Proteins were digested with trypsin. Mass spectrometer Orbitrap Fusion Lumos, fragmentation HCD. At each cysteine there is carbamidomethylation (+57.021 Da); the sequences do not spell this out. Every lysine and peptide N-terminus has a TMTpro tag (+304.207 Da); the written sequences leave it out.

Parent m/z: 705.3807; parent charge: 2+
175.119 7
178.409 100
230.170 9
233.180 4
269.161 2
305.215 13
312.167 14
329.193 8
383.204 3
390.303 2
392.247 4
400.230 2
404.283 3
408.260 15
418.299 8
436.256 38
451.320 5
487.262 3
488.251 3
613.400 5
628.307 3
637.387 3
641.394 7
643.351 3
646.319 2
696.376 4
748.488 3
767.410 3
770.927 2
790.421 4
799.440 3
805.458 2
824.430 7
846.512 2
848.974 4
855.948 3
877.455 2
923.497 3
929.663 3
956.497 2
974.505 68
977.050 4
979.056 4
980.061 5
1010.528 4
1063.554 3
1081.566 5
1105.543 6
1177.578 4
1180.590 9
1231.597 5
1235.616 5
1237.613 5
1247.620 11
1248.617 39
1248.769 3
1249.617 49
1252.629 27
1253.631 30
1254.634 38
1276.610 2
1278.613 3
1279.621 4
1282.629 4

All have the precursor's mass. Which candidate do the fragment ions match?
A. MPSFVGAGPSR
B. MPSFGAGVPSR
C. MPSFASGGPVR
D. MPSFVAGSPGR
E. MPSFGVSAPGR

E; MPSFGVSAPGR.

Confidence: almost certain
Interpreted peaks: 175.12 y1, 305.22 cleaved tag, 312.17 y3-NH3, 329.19 y3, 383.20 y4-NH3, 400.23 y4, 408.26 a1, 436.26 b1, 487.26 y5, 488.25 internal-PSFGV, 643.35 y7, 696.38 parent-H2O(2+), 767.41 b4, 790.42 y8, 824.43 b5, 877.46 y9, 923.50 b6, 956.50 y10-H2O, 974.51 y10, 1010.53 b7, 1063.55 b8-H2O, 1081.57 b8